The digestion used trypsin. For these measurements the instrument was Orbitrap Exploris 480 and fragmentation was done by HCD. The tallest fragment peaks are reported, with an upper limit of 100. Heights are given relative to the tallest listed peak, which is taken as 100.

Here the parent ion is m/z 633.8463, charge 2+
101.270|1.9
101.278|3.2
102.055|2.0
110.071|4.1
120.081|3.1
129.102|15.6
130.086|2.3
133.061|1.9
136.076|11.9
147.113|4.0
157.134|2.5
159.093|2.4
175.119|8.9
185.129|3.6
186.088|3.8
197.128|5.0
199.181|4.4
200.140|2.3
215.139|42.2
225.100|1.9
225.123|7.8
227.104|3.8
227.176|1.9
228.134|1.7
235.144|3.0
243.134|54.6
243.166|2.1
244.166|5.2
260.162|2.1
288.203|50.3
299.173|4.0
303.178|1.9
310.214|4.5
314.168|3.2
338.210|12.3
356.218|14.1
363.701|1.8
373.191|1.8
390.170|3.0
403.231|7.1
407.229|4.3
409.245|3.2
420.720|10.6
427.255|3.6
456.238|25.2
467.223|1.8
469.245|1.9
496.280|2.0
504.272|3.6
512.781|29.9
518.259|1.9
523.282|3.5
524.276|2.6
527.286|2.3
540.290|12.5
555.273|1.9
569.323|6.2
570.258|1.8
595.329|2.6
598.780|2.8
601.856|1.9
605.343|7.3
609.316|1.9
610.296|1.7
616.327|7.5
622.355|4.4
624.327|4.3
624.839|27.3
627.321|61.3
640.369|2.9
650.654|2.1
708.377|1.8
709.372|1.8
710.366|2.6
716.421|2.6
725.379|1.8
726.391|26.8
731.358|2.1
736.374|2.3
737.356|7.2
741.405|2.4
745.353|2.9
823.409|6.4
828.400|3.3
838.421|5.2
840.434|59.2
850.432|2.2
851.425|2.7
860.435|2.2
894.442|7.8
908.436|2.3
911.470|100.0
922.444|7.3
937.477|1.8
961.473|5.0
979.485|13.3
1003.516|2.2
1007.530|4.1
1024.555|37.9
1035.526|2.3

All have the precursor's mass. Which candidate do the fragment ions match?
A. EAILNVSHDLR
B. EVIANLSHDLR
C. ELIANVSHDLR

ELIANVSHDLR, choice C.

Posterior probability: 0.99
Explained peaks:
175.119: y1
288.203: y2
403.231: y3
540.290: y4
627.321: y5
314.168: y5++
726.391: y6
363.701: y6++
840.434: y7
420.720: y7++
911.470: y8
456.238: y8++
1024.555: y9
512.781: y9++
569.323: y10++
243.134: b2
356.218: b3
427.255: b4
640.369: b6
979.485: b9
609.316: y5-H2O
610.296: y5-NH3
708.377: y6-H2O
823.409: y7-NH3
894.442: y8-NH3
1007.530: y9-NH3
504.272: y9-NH3++
225.123: b2-H2O
338.210: b3-H2O
409.245: b4-H2O
524.276: b5-NH3
622.355: b6-H2O
961.473: b9-H2O
102.055: a1
215.139: a2
624.839: prec-H2O++
157.134: internal-IA-CO
185.129: internal-IA
186.088: internal-AN
199.181: internal-LI-CO
225.100: internal-SH
227.176: internal-LI
299.173: internal-IAN
110.071: imm(H)